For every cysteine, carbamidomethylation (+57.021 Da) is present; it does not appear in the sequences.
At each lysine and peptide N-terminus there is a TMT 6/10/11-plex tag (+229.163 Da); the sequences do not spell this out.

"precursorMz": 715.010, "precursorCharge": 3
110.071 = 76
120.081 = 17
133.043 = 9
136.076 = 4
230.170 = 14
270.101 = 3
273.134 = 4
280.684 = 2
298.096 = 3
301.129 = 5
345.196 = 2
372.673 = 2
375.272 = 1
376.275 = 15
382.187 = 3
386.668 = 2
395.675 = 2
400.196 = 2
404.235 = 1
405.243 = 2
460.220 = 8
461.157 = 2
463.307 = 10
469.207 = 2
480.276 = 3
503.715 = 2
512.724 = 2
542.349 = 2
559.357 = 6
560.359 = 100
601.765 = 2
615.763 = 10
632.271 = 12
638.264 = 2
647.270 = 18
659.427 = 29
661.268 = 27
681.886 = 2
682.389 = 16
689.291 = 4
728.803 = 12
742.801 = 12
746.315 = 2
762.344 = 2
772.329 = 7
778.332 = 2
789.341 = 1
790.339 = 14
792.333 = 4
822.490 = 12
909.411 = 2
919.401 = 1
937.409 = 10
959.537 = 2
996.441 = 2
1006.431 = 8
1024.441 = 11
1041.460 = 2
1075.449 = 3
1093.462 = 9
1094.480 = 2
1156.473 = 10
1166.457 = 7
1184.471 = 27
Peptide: DN[+0.9840]GDGTFSCHYVPSK - 99%
PTMs: deamidation on N2 | Calculated mass: 2142.0094 Da | Bond coverage: 13 of 14 | Protein match: CgABP260 (Q90WF0) | Location: 711-725 | Organism: Gallus gallus | Neutral mass: 2142.008 Da
Ions assigned:
376.275: y1
463.307: y2
560.359: y3
280.684: y3^2
659.427: y4
822.490: y5
480.276: y6^2
345.196: b1
460.220: b2
632.271: b4
689.291: b5
790.339: b6
937.409: b7
1024.441: b8
1184.471: b9
661.268: b10^2
742.801: b11^2
792.333: b12^2
542.349: y3-H2O
772.329: b6-H2O
919.401: b7-H2O
1006.431: b8-H2O
1166.457: b9-H2O
762.344: a6
909.411: a7
996.441: a8
1156.473: a9
270.101: internal CH-CO
273.134: internal HY-CO
298.096: internal CH
301.129: internal HY
400.196: internal HYV
461.157: internal CHY
110.071: H immonium
120.081: F immonium
133.043: C(cam) immonium
136.076: Y immonium
230.170: intact tag

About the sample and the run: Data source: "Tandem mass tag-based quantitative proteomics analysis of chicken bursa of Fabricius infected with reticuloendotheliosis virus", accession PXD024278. The biological material was derived from Gallus gallus. Recorded for this sample: strain: specific-pathogen-free chicken; material: bursa of Fabricius; fraction: 5. The proteins were cleaved with trypsin. The mass spectrometer used was Q Exactive Plus, with HCD as the fragmentation method.